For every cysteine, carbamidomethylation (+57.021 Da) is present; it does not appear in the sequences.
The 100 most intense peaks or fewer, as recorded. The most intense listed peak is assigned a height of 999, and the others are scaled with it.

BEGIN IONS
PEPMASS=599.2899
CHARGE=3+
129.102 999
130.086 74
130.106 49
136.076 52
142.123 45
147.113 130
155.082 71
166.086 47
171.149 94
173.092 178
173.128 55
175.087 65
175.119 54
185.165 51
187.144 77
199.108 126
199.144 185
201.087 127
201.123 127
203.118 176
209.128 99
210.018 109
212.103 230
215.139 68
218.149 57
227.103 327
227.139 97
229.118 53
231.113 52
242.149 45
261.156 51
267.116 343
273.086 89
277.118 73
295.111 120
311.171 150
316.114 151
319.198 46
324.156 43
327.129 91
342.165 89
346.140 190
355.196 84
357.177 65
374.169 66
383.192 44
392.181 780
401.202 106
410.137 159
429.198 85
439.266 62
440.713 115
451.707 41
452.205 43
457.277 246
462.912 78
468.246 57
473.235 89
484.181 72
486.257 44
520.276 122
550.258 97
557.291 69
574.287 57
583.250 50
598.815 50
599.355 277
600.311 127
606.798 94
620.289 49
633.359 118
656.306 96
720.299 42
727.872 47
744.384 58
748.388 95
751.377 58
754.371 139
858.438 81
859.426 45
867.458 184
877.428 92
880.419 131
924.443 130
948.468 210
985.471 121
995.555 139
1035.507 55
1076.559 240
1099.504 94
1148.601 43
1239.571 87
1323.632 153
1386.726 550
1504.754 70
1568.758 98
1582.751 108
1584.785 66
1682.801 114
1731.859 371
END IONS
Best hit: M[Oxidation]FDPNVKAEDIKPEF
Certainty: 0.99
Precursor mass error: -1.1 ppm | Bonds covered: 11 of 14 | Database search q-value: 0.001 | Species: Candidatus Nitrosocaldus | Precursor neutral mass: 1794.848 Da | Residues whose order the peaks leave open: M1-F2, P4-V6
Peak labels: [(166.09, "y1"), (231.11, "b2-CH4SO"), (267.12, "a2"), (277.12, "y2-H2O"), (295.11, "b2"), (311.17, "PNV internal"), (316.11, "AED internal"), (327.13, "DPN internal"), (346.14, "b3-CH4SO"), (355.20, "KPE internal"), (374.17, "y3-H2O"), (392.18, "y3"), (410.14, "b3"), (429.20, "AEDI internal"), (439.27, "PNVK internal"), (451.71, "b8-NH3²⁺"), (452.21, "b8-NH3²⁺+i"), (462.91, "y12³⁺"), (486.26, "EDIK internal"), (520.28, "y4"), (633.36, "y5"), (656.31, "b6-CH4SO"), (720.30, "b6"), (748.39, "y6"), (751.38, "b13²⁺"), (859.43, "y7-H2O"), (877.43, "y7"), (948.47, "y8"), (1076.56, "y9"), (1099.50, "b10-CH4SO"), (1386.73, "y12")]

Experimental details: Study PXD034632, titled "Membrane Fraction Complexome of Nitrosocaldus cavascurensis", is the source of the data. Sampled organism(s): Candidatus Nitrosocaldus cavascurensis. The sample: material: cell membrane fraction; medium: freshwater medium with 1 mM ammonium chloride and 1 mM pyruvate; setting: bioreactor batch culture at 68 °C, pH 7.0; extract: n-dodecyl-beta-D-maltoside solubilized membrane proteins, blue-native PAGE gel bands. Peptides were generated by digestion with trypsin. The peptides were measured on Q Exactive HF. Note that fragments of known charge are reported as if singly charged.